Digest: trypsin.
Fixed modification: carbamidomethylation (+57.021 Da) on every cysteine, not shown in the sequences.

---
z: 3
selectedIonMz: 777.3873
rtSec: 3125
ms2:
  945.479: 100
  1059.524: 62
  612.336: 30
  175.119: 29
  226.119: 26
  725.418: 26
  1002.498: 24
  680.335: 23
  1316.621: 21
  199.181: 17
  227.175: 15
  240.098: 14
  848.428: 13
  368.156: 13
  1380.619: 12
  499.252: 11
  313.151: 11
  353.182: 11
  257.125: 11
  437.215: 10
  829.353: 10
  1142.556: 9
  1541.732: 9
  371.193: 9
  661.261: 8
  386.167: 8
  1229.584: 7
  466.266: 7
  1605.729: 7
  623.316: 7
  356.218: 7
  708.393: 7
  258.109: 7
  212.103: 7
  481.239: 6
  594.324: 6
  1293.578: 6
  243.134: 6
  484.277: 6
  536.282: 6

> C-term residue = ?
R, that is, arginine.

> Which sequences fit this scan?
- ILEQQLPQSSM(+15.99)GGPAPGSVFDR - high

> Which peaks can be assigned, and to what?
ion	m/z
y1	175.119
a2	199.181
internal GGP	212.103
internal PQ	226.119
b2	227.175
internal EQ-H2O	240.098
internal LE	243.134
internal QQ	257.125
internal EQ	258.109
internal PQS	313.151
internal LEQ-H2O	353.182
b3	356.218
internal EQQ-H2O	368.156
internal LEQ	371.193
internal EQQ	386.167
y3	437.215
b4-H2O	466.266
b4	484.277
internal LEQQ	499.252
y4	536.282
b5-H2O	594.324
b5	612.336
y5	623.316
y6	680.335
b6-NH3	708.393
b6	725.418
y8	848.428
y9	945.479
y10	1002.498
y11	1059.524
y12-CH4SO	1142.556
y13-CH4SO	1229.584
y13	1293.578
y14-CH4SO	1316.621
y14	1380.619
y16-CH4SO	1541.732
y16	1605.729

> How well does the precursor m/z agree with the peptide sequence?
Calculation gives m/z 777.3864, hence an error of +1.2 ppm.

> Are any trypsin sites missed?
Count: 0.

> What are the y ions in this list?
y1, y3, y4, y5, y6, y8, y9, y10, y11, y13, y14 and y16.

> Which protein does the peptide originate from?
PDZ domain-containing protein (G4V895), residues 146 to 167.